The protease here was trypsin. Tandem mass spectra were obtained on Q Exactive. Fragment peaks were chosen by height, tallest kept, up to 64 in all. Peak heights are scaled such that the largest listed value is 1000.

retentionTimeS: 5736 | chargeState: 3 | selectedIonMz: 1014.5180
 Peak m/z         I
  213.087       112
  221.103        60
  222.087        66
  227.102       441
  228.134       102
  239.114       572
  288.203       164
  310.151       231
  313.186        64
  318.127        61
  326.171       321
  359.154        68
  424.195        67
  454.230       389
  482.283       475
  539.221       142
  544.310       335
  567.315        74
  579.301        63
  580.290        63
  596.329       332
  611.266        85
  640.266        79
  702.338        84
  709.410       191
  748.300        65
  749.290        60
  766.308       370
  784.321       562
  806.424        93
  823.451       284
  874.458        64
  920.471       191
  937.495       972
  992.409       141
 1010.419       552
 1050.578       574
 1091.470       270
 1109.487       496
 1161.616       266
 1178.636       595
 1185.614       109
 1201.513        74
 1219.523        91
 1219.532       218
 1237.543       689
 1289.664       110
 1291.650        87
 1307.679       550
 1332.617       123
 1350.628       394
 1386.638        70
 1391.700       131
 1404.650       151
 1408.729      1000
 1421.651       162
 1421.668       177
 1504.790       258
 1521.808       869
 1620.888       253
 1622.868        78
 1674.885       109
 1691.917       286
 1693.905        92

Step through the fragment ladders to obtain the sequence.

Neutral precursor mass: 3040.532 Da, from m/z 1014.5180 at charge 3+.

In the y series, reading runs from the C-terminus and begins at water plus a proton (19.018):
y2 288.203: +269.185 = a gap (could be L/I + R, in either order)
y4 482.283: +194.080 = a gap (could be G + H, in either order)
y5 596.329: +114.046 = N
y6 709.410: +113.081 = L/I
y7 823.451: +114.041 = N
y8 937.495: +114.044 = N
y9 1050.578: +113.083 = L/I
y10 1178.636: +128.058 = Q
y11 1307.679: +129.043 = E
y12 1408.729: +101.050 = T
y13 1521.808: +113.079 = L/I
y14 1620.888: +99.080 = V
y15 1691.917: +71.029 = A
The whole peptide (MH+) lies 1349.62 above the last y ion, matching an unresolved gap

Here is the b series, read from the N-terminus and starting from a proton (1.007):
b2 239.114: +238.107 = a gap (could be H + T, in either order)
b3 310.151: +71.037 = A
b4 424.195: +114.044 = N
b5 539.221: +115.026 = D
b6 640.266: +101.045 = T
b8 784.321: +144.055 = a gap (could be G + S, in either order)
b10 1010.419: +226.098 = a gap (could be E + P, in either order)
b11 1109.487: +99.068 = V
b12 1237.543: +128.056 = Q
b13 1350.628: +113.085 = L/I
b14 1421.668: +71.040 = A

Putting the steps together: <gap 238.107>ANDT<gap 144.055><gap 226.098>VQLAVLTEQLNNLN<gap 194.080><gap 269.185>. This is not a full sequence. Read L as L or I.

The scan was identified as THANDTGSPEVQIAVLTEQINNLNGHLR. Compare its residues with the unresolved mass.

The gap of 238.107 is TH, calculated 238.107.
The gap of 144.055 is GS, calculated 144.053.
The gap of 226.098 is PE, calculated 226.095.
The gap of 194.080 is GH, calculated 194.080.
The gap of 269.185 is LR, calculated 269.185.
Total: 3040.533 Da calculated, 3040.532 Da from the precursor.

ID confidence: confident, 99%
Peak annotations:
| m/z | ion |
|---|---|
| 221.103 | b2-H2O |
| 227.102 | int(PE) |
| 228.134 | int(VQ) |
| 239.114 | b2 |
| 288.203 | y2 |
| 310.151 | b3 |
| 313.186 | int(QIA) |
| 326.171 | int(PEV) |
| 359.154 | int(TEQ) |
| 424.195 | b4 |
| 454.230 | int(PEVQ) |
| 482.283 | y4 |
| 539.221 | b5 |
| 567.315 | int(PEVQI) |
| 579.301 | y5-NH3 |
| 596.329 | y5 |
| 640.266 | b6 |
| 702.338 | b14-H2O++ |
| 709.410 | y6 |
| 766.308 | b8-H2O |
| 784.321 | b8 |
| 806.424 | y7-NH3 |
| 823.451 | y7 |
| 920.471 | y8-NH3 |
| 937.495 | y8 |
| 992.409 | b10-H2O |
| 1010.419 | b10 |
| 1050.578 | y9 |
| 1091.470 | b11-H2O |
| 1109.487 | b11 |
| 1161.616 | y10-NH3 |
| 1178.636 | y10 |
| 1219.532 | b12-H2O |
| 1237.543 | b12 |
| 1289.664 | y11-H2O |
| 1307.679 | y11 |
| 1332.617 | b13-H2O |
| 1350.628 | b13 |
| 1391.700 | y12-NH3 |
| 1404.650 | b14-NH3 |
| 1408.729 | y12 |
| 1421.668 | b14 |
| 1504.790 | y13-NH3 |
| 1521.808 | y13 |
| 1620.888 | y14 |
| 1674.885 | y15-NH3 |
| 1691.917 | y15 |